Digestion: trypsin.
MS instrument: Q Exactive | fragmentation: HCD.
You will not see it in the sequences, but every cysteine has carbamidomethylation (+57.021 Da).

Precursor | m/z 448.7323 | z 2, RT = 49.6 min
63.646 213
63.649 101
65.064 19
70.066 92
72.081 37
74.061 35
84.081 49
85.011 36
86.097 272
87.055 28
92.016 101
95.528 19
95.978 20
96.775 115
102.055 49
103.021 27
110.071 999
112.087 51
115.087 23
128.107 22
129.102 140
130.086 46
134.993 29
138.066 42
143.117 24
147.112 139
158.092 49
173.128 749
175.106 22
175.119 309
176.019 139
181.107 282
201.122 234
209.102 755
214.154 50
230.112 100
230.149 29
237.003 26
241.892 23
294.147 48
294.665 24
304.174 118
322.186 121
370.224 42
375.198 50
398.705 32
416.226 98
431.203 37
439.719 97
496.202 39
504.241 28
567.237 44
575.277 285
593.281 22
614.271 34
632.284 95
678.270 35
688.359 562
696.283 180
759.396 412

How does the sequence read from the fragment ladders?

From precursor m/z 448.7323 and charge 2+, the neutral mass comes to 895.450 Da.

From a start of water plus a proton (19.018), the y ions read from the C-terminal end:
y1 175.119: +156.101 = R
y3 375.198: +200.079 = a gap, perhaps A + E
y4 504.241: +129.043 = E
y5 575.277: +71.036 = A
y6 688.359: +113.082 = L/I
y7 759.396: +71.037 = A
Delta (MH+ - last y): 137.06 = H

b series, read from the N-terminus, starting from a proton (1.007):
b2 209.102: +208.095 = a gap, perhaps A + H
b3 322.186: +113.084 = L/I

Putting the steps together: HALAE<200.079>R. This is not a full sequence. L stands for leucine or isoleucine, which have the same mass.

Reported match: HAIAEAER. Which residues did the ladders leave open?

200.079 Da is AE, whose residues add up to 200.080.
Total: 895.451 Da calculated, 895.450 Da from the precursor.

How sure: 0.99
Ions assigned: 175.119 [y1], 375.198 [y3], 504.241 [y4], 575.277 [y5], 688.359 [y6], 759.396 [y7], 209.102 [b2], 322.186 [b3], 158.092 [y1-NH3], 304.174 [b3-H2O], 181.107 [a2], 86.097 [imm(L/I)], 102.055 [imm(E)], 110.071 [imm(H)], 112.087 [imm(R-NH3)]